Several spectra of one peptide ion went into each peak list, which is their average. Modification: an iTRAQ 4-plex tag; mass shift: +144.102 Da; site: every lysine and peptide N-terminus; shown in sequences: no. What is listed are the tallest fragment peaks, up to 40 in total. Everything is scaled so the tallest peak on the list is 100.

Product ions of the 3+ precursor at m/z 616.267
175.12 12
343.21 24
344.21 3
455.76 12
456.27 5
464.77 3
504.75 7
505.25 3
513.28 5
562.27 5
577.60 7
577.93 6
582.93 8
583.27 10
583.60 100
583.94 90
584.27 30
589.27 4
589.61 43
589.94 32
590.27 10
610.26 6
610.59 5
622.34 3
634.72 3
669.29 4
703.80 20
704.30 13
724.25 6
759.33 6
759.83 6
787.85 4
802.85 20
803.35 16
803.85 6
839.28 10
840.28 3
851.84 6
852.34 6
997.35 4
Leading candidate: SPS(ph)TGAPSVDEPRS(ph)R
Conf.: 35%
Also possible: S(ph)PSTGAPSVDEPRS(ph)R (prob. 30%); SPSTGAPS(ph)VDEPRS(ph)R (prob. 20%); SPST(ph)GAPSVDEPRS(ph)R (prob. 15%)
Protein: Cytosolic 5'-nucleotidase 1B (Nt5c1b, Q91YE9) | Protein's organism: Mus musculus
Fragment annotation (best match): 583.60 (precursor-H3PO4+++), 704.30 (b13-H3PO4++), 175.12 (y1+), 839.28 (y6+), 577.93 (b11-H3PO4++), 759.33 (y14-H3PO4++), 787.85 (b14-H3PO4++)

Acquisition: Sample origin: Mus musculus. Peptide fragmentation: HCD. Expect fragment mass errors of up to 0.5 m/z.